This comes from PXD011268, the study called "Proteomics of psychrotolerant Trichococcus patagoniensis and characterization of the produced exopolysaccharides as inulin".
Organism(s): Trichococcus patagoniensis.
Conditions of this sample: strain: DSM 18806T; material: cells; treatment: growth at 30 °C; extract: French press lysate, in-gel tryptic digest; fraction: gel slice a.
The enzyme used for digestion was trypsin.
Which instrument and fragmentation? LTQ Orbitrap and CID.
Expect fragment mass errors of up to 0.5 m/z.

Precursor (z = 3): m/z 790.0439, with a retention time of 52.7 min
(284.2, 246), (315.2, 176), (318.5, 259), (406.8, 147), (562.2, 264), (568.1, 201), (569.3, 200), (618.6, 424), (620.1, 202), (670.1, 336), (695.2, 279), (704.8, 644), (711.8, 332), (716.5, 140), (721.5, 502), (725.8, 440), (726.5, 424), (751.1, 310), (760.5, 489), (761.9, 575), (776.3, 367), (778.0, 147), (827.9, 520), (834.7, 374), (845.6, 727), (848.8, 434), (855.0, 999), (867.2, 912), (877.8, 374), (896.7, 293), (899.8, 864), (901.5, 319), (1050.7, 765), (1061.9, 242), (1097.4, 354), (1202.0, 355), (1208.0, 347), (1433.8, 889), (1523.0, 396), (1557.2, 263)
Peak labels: {"695.2": "b6", "726.5": "b13^2+", "751.1": "y13^2+", "778.0": "y14-H2O^2+", "845.6": "y7", "867.2": "b8", "1061.9": "b19^2+", "1097.4": "b20^2+"}
ID: AM(+15.99)EEAM(+15.99)TADILEDAFEPIIAR, probable
Elemental formula: C101H162N24O37S2
Mass error: +5.3 ppm
Bonds covered: 6 of 20
From protein: DNA helicase-2/ATP-dependent DNA helicase PcrA (C8U37_11446, A0A2T5IHK1)
Measured neutral mass: 2367.110 Da
Stretches of unproven order: A1-M6, T7-A8, D9-D13, F15-I19